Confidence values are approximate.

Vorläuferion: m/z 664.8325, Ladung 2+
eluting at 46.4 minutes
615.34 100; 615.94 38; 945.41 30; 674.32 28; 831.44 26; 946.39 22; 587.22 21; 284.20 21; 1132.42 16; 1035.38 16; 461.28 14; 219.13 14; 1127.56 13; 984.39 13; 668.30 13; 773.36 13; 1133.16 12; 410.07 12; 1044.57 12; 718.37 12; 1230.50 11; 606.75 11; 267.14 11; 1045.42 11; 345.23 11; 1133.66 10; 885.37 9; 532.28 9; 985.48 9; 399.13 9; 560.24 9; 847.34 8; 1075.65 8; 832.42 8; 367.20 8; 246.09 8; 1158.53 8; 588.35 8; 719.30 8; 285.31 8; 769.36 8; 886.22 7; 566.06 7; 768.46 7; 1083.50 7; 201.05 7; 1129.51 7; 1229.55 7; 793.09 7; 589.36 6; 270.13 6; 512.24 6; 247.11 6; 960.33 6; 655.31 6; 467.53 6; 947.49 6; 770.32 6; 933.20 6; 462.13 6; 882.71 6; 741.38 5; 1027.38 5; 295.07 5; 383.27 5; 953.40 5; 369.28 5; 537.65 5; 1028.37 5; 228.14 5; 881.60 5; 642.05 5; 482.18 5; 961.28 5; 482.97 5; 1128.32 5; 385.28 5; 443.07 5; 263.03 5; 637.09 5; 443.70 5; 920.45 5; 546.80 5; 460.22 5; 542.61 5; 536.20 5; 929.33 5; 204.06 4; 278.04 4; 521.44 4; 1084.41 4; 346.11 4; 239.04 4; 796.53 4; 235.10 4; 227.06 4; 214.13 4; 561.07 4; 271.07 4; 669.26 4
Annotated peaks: y2-H2O at 228.14; y2 at 246.09; y3 at 345.23; b4 at 369.28; y4 at 460.22; y11 2+ at 615.34; y6 at 718.37; y7 at 831.44; y7 isotope at 832.42; b9 at 984.39; b9 isotope at 985.48; b10 at 1083.50; b10 isotope at 1084.41; y10 at 1132.42; y11 at 1229.55
Assignment: VPGDEIEEDVVK (0.99)
Chemical formula: C57H93N13O23 | Backbone bonds with an ion: 8 of 11

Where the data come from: The sample material stems from Arabidopsis thaliana. Recorded for this sample: genotype: DCS6 overexpression (YFP tag); treatment: immunoprecipitation bait DCS6 (YFP tag). Peptides were produced with trypsin as the protease. MS2 spectra: HCD, acquired on Orbitrap Fusion. The fragment scans are low resolution (about ±0.5 m/z).